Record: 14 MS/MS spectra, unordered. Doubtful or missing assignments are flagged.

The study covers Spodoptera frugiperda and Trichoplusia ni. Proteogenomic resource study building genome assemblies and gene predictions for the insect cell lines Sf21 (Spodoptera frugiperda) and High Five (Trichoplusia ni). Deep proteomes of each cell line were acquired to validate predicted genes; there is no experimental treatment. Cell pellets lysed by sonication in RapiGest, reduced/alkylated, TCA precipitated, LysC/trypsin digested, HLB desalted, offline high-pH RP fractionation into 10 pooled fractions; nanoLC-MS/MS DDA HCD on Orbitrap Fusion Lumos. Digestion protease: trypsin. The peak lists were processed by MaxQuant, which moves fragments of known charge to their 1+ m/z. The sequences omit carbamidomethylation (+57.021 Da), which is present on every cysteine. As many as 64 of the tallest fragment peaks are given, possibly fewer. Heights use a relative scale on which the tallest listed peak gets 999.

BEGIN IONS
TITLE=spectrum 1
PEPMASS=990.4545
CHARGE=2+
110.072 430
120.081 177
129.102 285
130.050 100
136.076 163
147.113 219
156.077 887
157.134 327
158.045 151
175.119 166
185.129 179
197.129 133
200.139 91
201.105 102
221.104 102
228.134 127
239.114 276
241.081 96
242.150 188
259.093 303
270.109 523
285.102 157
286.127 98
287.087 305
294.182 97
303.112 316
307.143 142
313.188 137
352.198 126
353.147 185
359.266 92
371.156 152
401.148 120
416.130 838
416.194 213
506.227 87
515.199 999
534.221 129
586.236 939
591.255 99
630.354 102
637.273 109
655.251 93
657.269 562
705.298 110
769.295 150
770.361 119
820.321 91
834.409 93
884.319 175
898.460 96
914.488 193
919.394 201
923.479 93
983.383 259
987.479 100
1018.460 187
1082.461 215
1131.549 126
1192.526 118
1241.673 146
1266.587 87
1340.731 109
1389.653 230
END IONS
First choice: MPGDTYSQLAQMQILM(+15.99)H [90%]
PTMs: oxidation on M16
Molecular formula: C84H134N22O27S3
Calculated mass: 1978.8951 Da
Precursor error: -0.3 ppm
Backbone bonds with an ion: 7 of 16
Residues the ladder does not order: M1-G3, T5-L9, A10-Q11, M12-I14
Marked peaks: Imm-H 110.072, Imm-Y 136.076, y1 156.077, a2 201.105, y2-CH4SO 239.114, y2-H2O 285.102, b3 286.127, y2 303.112, y3-CH4SO 352.198, b4 401.148, y3 416.194, y8-CH4SO 923.479, y8 987.479, b11 1192.526

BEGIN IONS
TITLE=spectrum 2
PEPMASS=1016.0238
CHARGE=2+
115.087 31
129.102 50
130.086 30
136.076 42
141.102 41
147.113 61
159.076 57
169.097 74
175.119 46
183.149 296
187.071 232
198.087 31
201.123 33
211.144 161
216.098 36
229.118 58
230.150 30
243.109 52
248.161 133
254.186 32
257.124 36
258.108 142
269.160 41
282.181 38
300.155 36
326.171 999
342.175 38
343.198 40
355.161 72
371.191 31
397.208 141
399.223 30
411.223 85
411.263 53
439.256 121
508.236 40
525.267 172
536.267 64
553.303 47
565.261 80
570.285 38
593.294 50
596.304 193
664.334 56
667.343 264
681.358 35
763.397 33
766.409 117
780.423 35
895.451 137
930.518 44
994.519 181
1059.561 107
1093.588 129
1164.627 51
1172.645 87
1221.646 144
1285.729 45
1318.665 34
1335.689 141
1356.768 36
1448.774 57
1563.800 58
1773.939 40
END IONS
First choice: GEAPLDLNGAVVEVAANYTK [99%]
PTMs: none
Molecular formula: C89H143N23O31
Calculated mass: 2030.0320 Da
Precursor error: +0.5 ppm
Backbone bonds with an ion: 18 of 19
Residues the ladder does not order: G1-E2
Marked peaks: y1-H2O 129.102, y1-NH3 130.086, Imm-Y 136.076, internal-AP-CO 141.102, y1 147.113, a2 159.076, internal-AP 169.097, internal-PL-CO 183.149, b2 187.071, internal-LD-CO 201.123, internal-PL 211.144, internal-LD 229.118, y2-H2O 230.150, internal-NGA 243.109, y2 248.161, internal-AAN 257.124, b3 258.108, internal-APL 282.181, internal-EVA 300.155, internal-PLD 326.171, internal-NGAV 342.175, b4 355.161, internal-EVAA 371.191, internal-APLD 397.208, internal-AVVE 399.223, y3 411.223, internal-PLDL 439.256, y4-NH3 508.236, y4 525.267, b6-H2O 565.261, y5 596.304, y6 667.343, y7 766.409, y8 895.451, y9 994.519, y10 1093.588, y11 1164.627, y12 1221.646, y13-NH3 1318.665, y13 1335.689, y14 1448.774, y15 1563.800, y17 1773.939

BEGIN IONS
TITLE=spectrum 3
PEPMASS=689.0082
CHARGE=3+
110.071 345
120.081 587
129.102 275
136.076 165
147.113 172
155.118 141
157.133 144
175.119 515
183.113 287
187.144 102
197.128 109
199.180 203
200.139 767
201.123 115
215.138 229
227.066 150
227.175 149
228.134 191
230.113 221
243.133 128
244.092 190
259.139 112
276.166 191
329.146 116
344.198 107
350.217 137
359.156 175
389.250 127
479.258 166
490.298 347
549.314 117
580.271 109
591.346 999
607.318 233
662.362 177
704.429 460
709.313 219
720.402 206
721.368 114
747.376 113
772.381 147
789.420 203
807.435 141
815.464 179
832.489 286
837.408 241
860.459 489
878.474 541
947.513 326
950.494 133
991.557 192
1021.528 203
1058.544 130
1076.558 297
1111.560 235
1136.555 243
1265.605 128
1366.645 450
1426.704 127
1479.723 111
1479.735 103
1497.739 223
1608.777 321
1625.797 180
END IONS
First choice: NLTQEITEDALKEEFER [99%]
PTMs: none
Molecular formula: C88H141N23O34
Calculated mass: 2064.0011 Da
Precursor error: +0.8 ppm
Backbone bonds with an ion: 12 of 16
Residues the ladder does not order: N1-L2, T3-Q4, E14-E16
Marked peaks: Imm-F 120.081, y1 175.119, a2 200.139, b2 228.134, internal-TQE 359.156, y4 580.271, y5 709.313, y6 837.408, y7 950.494, y8 1021.528, y9 1136.555, y10 1265.605, y11 1366.645, y12 1479.735, y13 1608.777

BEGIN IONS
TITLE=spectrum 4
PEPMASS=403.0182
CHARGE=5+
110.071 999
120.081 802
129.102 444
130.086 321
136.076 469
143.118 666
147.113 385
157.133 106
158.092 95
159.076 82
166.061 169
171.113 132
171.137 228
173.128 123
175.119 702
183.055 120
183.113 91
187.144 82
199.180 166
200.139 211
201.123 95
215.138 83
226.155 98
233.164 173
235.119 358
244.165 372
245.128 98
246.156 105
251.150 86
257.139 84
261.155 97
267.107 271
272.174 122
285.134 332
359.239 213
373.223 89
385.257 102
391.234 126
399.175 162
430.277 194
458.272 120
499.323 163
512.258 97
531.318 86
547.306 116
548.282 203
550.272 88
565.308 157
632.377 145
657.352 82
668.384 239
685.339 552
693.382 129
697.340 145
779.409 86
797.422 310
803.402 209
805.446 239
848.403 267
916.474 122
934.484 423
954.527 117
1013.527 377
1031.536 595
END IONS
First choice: AVFHNLANLPHEHTAIAR [99%]
PTMs: none
Molecular formula: C90H139N29O24
Calculated mass: 2010.0548 Da
Precursor error: -0.1 ppm
Backbone bonds with an ion: 9 of 17
Residues the ladder does not order: A1-V2, F3-L9, H13-T14
Marked peaks: Imm-H 110.071, Imm-F 120.081, a2 143.118, y1-NH3 158.092, b2 171.113, y1 175.119, internal-PH 235.119, y2 246.156, internal-FH-CO 257.139, internal-HE 267.107, internal-FH 285.134, y3 359.239, internal-FHN 399.175, y4 430.277, internal-FHNL 512.258, y6 668.384, y7-H2O 779.409, y7 797.422, y8-H2O 916.474, y8 934.484, y9-H2O 1013.527, y9 1031.536

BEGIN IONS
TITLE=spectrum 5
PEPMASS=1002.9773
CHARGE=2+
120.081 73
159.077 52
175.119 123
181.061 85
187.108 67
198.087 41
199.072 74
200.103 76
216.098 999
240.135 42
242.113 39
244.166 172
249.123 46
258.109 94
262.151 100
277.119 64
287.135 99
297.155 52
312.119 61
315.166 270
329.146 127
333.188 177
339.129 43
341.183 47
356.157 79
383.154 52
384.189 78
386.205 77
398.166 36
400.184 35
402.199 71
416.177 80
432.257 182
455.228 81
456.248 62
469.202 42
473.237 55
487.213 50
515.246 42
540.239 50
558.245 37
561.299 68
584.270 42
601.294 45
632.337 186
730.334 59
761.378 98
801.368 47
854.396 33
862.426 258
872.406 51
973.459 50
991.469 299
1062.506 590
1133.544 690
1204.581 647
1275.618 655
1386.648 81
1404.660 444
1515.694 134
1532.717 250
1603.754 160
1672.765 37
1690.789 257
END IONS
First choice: SQVSAQEAAAAETEAEVASR [99%]
PTMs: none
Molecular formula: C80H133N25O35
Calculated mass: 2003.9396 Da
Precursor error: +0.2 ppm
Backbone bonds with an ion: 18 of 19
Residues the ladder does not order: S1-Q2
Marked peaks: internal-SA 159.077, y1 175.119, internal-VS 187.108, b2-H2O 198.087, b2-NH3 199.072, internal-AQ 200.103, b2 216.098, internal-QE 258.109, y2 262.151, internal-SAQ 287.135, b3-H2O 297.155, b3 315.166, internal-AQE 329.146, y3 333.188, b4-H2O 384.189, internal-QVSA 386.205, internal-AQEA 400.184, b4 402.199, internal-SAQE 416.177, y4 432.257, b5-H2O 455.228, b5 473.237, y5 561.299, b6-NH3 584.270, b6 601.294, y6 632.337, b7 730.334, y7 761.378, b8 801.368, b9-H2O 854.396, y8 862.426, b9 872.406, y9-H2O 973.459, y9 991.469, y10 1062.506, y11 1133.544, y12 1204.581, y13 1275.618, y14-H2O 1386.648, y14 1404.660, y15-NH3 1515.694, y15 1532.717, y16 1603.754, b17 1672.765, y17 1690.789

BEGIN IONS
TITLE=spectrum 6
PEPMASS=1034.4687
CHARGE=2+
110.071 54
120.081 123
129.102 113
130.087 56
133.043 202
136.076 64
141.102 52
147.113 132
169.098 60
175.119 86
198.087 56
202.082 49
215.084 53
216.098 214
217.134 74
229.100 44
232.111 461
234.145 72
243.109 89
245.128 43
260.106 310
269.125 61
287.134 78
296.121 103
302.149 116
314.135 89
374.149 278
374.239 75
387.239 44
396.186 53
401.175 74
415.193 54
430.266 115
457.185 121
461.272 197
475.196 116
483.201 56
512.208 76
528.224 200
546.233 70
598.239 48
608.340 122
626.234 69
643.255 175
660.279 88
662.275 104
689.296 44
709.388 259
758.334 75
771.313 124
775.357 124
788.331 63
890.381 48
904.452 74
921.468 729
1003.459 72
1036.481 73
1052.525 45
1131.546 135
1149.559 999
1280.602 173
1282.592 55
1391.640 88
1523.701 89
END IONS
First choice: CVNTANQMPMPDTFSNLK [99%]
PTMs: only the fixed ones
Molecular formula: C86H138N24O29S3
Calculated mass: 2066.9224 Da
Precursor error: +0.2 ppm
Backbone bonds with an ion: 13 of 17
Protein: Protein Aatf (LOC118266453, A0A9R0D0A4)
Organism: Spodoptera frugiperda
Residues the ladder does not order: C1-V2, P9-M10, P11-D12, N16-L17
Marked peaks: Imm-F 120.081, y1-H2O 129.102, y1-NH3 130.087, a1 133.043, y1 147.113, internal-NT-H2O 198.087, internal-SN 202.082, internal-NT 216.098, internal-MP 229.100, a2 232.111, internal-NQ 243.109, b2 260.106, internal-NTA-H2O 269.125, internal-NTA 287.134, internal-PDT 314.135, b3 374.149, y3 374.239, internal-NTAN 401.175, internal-TANQ 415.193, b4-H2O 457.185, y4 461.272, b4 475.196, b5-H2O 528.224, b5 546.233, y5 608.340, b6-NH3 643.255, b6 660.279, internal-PDTFSN 662.275, internal-PMPDTF 689.296, y6 709.388, b7-NH3 771.313, b7 788.331, y8 921.468, y10-H2O 1131.546, y10 1149.559, y11 1280.602, y12-NH3 1391.640

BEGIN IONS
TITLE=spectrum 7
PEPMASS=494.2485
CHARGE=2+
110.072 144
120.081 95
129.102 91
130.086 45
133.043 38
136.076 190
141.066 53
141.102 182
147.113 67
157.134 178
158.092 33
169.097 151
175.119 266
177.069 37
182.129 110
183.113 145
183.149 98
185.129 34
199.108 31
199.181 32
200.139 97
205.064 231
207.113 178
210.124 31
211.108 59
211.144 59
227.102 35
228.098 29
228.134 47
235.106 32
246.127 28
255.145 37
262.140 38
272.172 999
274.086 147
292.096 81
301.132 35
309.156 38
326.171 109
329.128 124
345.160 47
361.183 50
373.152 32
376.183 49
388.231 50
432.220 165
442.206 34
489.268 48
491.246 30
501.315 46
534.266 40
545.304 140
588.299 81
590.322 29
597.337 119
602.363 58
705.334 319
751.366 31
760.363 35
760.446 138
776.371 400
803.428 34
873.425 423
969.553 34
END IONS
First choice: LNPEWNSK [85%]
PTMs: none
Molecular formula: C44H66N12O14
Calculated mass: 986.4821 Da
Precursor error: +0.3 ppm
Backbone bonds with an ion: 3 of 7
Residues the ladder does not order: L1-N2, P3-E4, W5-S7
Marked peaks: y1-H2O 129.102, y1-NH3 130.086, y1 147.113, a2 200.139, b2-H2O 210.124, b2-NH3 211.108, b2 228.134, y4 534.266, y6 760.363

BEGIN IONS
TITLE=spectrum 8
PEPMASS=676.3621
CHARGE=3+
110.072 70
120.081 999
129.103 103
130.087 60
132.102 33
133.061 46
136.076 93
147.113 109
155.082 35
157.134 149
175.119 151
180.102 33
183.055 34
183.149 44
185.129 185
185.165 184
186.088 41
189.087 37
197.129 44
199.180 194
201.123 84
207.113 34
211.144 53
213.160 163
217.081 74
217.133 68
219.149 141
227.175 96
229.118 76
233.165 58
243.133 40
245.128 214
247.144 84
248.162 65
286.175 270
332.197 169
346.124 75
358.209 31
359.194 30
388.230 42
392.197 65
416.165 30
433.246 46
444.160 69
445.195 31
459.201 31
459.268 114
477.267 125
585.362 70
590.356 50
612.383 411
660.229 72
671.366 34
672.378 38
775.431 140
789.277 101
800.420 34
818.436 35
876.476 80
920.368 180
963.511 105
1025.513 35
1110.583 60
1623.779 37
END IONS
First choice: LLSEEVFVFSTGQLTQTK [99%]
PTMs: none
Molecular formula: C92H147N21O30
Calculated mass: 2026.0623 Da
Precursor error: +1.1 ppm
Backbone bonds with an ion: 11 of 17
Residues the ladder does not order: S3-V6, G12-Q13, T15-Q16
Marked peaks: Imm-F 120.081, y1-H2O 129.103, y1-NH3 130.087, y1 147.113, y3-NH3++ 180.102, a2 199.180, b2 227.175, y2 248.162, internal-SEE 346.124, y3-H2O 358.209, y3-NH3 359.194, internal-SEEV 445.195, y4 477.267, y5 590.356, b6 671.366, y7 775.431, b7-H2O 800.420, b7 818.436, y8 876.476, y9 963.511, y10 1110.583

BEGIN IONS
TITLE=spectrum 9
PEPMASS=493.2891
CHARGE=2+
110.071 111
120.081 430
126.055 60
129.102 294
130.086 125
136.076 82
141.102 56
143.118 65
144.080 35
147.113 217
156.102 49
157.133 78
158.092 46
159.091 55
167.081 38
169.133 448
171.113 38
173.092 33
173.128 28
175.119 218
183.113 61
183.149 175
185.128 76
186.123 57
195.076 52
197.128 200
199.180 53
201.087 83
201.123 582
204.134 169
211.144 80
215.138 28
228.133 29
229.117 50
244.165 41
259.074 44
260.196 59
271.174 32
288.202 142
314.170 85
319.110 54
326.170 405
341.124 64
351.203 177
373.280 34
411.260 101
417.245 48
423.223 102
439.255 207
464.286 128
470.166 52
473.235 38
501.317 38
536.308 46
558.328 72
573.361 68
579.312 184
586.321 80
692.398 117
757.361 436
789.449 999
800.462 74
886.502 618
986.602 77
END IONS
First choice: VPPIDLFGK [99%]
PTMs: none
Molecular formula: C48H76N10O12
Calculated mass: 984.5644 Da
Precursor error: -0.8 ppm
Backbone bonds with an ion: 8 of 8
Residues the ladder does not order: none
Marked peaks: Imm-F 120.081, y1-H2O 129.102, y1-NH3 130.086, y1 147.113, a2 169.133, internal-PI-CO 183.149, y2-H2O 186.123, b2 197.128, internal-ID-CO 201.123, y2 204.134, internal-PI 211.144, internal-ID 229.117, internal-PID 326.170, y3 351.203, internal-PPID 423.223, internal-PIDL 439.255, y4 464.286, internal-PPIDL 536.308, y5 579.312, internal-PIDLF 586.321, y6 692.398, y7 789.449, y8 886.502

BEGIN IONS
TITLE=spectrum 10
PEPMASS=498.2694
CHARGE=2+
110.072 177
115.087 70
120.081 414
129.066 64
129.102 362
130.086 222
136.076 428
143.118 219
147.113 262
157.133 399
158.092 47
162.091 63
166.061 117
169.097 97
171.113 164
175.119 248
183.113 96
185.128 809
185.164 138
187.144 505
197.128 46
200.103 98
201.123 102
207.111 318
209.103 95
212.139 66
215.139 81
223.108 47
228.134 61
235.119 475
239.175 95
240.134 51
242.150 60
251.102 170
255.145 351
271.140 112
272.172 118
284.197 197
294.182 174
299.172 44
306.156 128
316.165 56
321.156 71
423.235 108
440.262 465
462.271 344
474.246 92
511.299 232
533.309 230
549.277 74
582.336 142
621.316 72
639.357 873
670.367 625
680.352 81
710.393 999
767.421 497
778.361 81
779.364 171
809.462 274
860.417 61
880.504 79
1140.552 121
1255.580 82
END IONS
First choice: LDPHAPAFK [98%]
PTMs: none
Molecular formula: C47H70N12O12
Calculated mass: 994.5236 Da
Precursor error: +0.6 ppm
Backbone bonds with an ion: 7 of 8
Residues the ladder does not order: L1-D2
Marked peaks: Imm-H 110.072, Imm-F 120.081, y1-H2O 129.102, y1-NH3 130.086, y1 147.113, a2 201.123, internal-APA 240.134, y2 294.182, internal-PHA 306.156, b6++ 316.165, y4 462.271, internal-PHAPA 474.246, y5 533.309, internal-PHAPAF 621.316, y6 670.367, y7 767.421

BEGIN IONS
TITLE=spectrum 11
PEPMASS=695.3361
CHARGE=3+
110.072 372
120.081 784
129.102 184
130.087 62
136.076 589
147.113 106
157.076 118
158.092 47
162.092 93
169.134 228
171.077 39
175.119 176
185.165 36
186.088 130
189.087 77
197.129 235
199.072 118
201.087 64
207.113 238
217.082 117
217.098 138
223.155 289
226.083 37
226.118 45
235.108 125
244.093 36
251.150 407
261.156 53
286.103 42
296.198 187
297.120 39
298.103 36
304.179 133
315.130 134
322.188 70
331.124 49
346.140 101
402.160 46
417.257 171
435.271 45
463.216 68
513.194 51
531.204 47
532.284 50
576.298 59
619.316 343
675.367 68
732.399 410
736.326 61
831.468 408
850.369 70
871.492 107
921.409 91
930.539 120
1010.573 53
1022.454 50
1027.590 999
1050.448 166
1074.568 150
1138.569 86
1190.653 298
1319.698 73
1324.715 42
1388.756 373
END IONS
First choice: no peptide assigned

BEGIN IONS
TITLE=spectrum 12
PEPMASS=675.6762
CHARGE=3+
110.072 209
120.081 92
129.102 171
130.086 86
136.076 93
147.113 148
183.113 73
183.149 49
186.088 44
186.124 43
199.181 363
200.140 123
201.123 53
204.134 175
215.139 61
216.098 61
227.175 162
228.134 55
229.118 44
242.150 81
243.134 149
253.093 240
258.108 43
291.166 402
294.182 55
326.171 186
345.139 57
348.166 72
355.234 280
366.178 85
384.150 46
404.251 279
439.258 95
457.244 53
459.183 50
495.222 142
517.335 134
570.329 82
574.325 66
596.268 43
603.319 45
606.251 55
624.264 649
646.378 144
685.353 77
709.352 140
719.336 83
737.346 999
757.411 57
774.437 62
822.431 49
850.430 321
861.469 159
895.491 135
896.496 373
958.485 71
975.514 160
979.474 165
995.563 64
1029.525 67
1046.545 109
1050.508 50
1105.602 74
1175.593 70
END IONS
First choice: HDLEELLEANSQEILSGK [99%]
PTMs: none
Molecular formula: C86H141N23O33
Calculated mass: 2024.0062 Da
Precursor error: +0.3 ppm
Backbone bonds with an ion: 16 of 17
Residues the ladder does not order: H1-D2
Marked peaks: Imm-H 110.072, y1-H2O 129.102, y1-NH3 130.086, y1 147.113, internal-LS-H2O 183.113, internal-AN 186.088, y2-H2O 186.124, internal-LL-CO 199.181, internal-LS 201.123, y2 204.134, internal-LE-CO 215.139, internal-SQ 216.098, internal-LL 227.175, internal-DL 229.118, internal-LE 243.134, b2 253.093, internal-QE 258.108, y3 291.166, internal-SQE 345.139, b3-H2O 348.166, b3 366.178, y4 404.251, internal-NSQE 459.183, b4 495.222, y5 517.335, a5 596.268, b5-H2O 606.251, b5 624.264, y6 646.378, a6 709.352, b6-H2O 719.336, b6 737.346, y7-NH3 757.411, y7 774.437, a7 822.431, b7 850.430, y8 861.469, y9-NH3 958.485, y9 975.514, b8 979.474, y10-NH3 1029.525, y10 1046.545, b9 1050.508, y11 1175.593

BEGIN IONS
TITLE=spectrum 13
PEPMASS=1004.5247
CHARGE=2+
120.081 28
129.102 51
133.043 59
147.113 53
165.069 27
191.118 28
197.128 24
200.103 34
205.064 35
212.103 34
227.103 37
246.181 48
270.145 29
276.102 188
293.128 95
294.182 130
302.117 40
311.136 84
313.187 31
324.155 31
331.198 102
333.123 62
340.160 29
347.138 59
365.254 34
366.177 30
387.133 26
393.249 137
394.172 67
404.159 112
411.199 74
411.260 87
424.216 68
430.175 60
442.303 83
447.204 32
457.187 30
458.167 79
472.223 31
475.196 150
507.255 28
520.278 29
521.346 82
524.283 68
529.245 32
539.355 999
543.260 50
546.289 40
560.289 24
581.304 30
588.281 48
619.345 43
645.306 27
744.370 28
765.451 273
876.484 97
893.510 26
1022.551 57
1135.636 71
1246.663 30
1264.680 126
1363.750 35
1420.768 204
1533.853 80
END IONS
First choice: AGM(+15.99)QALGVELEQPEPPVVK [99%]
PTMs: oxidation on M3
Molecular formula: C88H146N22O29S
Calculated mass: 2007.0347 Da
Precursor error: +0.1 ppm
Backbone bonds with an ion: 14 of 18
Residues the ladder does not order: A1-M3, P13-E14, P16-V17
Marked peaks: y1-H2O 129.102, y1 147.113, internal-PV 197.128, internal-QA 200.103, internal-GM(+15.99) 205.064, b3-CH4SO 212.103, internal-PE 227.103, y2 246.181, b3 276.102, internal-PPV 294.182, internal-QAL 313.187, internal-PEP 324.155, internal-GM(+15.99)Q 333.123, b4-CH4SO 340.160, internal-M(+15.99)QA 347.138, b4-NH3 387.133, internal-PPVV 393.249, b4 404.159, b5-CH4SO 411.199, y4 442.303, a5 447.204, b5-H2O 457.187, b5-NH3 458.167, b5 475.196, internal-PEPPV 520.278, b6-CH4SO 524.283, y5 539.355, a6 560.289, b7-CH4SO 581.304, b6 588.281, internal-PEPPVV 619.345, b7 645.306, b8 744.370, y7 765.451, y8-NH3 876.484, y8 893.510, y9 1022.551, y10 1135.636, y11-H2O 1246.663, y11 1264.680, y12 1363.750, y13 1420.768, y14 1533.853

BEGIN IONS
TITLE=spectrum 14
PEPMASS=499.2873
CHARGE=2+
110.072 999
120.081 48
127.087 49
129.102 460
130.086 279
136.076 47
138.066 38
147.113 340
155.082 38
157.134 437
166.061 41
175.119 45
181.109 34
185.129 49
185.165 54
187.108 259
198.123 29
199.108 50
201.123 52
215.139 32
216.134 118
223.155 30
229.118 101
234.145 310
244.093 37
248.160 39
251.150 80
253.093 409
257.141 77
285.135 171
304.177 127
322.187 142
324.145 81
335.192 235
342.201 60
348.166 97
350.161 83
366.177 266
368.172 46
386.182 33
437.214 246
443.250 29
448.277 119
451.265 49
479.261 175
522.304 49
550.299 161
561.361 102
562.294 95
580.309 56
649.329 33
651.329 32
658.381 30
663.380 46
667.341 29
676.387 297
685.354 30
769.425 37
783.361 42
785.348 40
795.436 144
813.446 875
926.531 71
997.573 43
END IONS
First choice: ALHDILTSK [99%]
PTMs: none
Molecular formula: C44H76N12O14
Calculated mass: 996.5604 Da
Precursor error: -0.3 ppm
Backbone bonds with an ion: 8 of 8
Residues the ladder does not order: none
Marked peaks: Imm-H 110.072, y1-H2O 129.102, y1-NH3 130.086, y1 147.113, a2 157.134, b2 185.129, internal-DI-CO 201.123, internal-LT 215.139, y2-H2O 216.134, internal-LH-CO 223.155, internal-DI 229.118, y2 234.145, internal-LH 251.150, internal-HD 253.093, b3-H2O 304.177, b3 322.187, y3 335.192, internal-DIL 342.201, internal-LHD 366.177, b4 437.214, internal-DILT 443.250, y4 448.277, internal-LHDI 479.261, a5 522.304, b5 550.299, y5 561.361, y6-H2O 658.381, b6 663.380, y6 676.387, y7-H2O 795.436, y7 813.446, y8 926.531, p 997.573